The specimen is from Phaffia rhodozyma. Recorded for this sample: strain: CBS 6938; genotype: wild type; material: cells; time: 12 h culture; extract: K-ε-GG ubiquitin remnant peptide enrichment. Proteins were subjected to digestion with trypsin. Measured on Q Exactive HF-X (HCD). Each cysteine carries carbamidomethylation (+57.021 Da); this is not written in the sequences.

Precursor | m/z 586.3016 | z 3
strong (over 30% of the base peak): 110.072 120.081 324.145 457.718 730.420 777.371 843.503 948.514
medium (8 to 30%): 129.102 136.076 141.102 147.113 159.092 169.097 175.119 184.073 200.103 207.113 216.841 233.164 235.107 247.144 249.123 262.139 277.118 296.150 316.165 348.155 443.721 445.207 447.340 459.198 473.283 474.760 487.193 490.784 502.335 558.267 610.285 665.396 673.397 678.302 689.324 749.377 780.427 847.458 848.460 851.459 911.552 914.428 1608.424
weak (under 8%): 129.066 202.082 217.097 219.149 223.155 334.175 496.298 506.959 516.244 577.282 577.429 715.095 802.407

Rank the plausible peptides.
FSVFEAQPADYK(+114.04)LK
Estimated probability: 0.99

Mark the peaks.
{"y1": 147.113, "y3": 502.335, "y4": 665.396, "y5": 780.427, "y6": 851.459, "y7": 948.514, "y7 2+": 474.760, "b2": 235.107, "b3": 334.175, "b5": 610.285, "y1-H2O": 129.102, "b2-H2O": 217.097, "b3-H2O": 316.165, "a2": 207.113, "internal-FEA": 348.155, "internal-PADYK(+114.04)": 689.324, "internal-PADYK(+114.04)L": 802.407, "F immonium": 120.081, "Y immonium": 136.076}

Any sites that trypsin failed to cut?
No missed cleavages.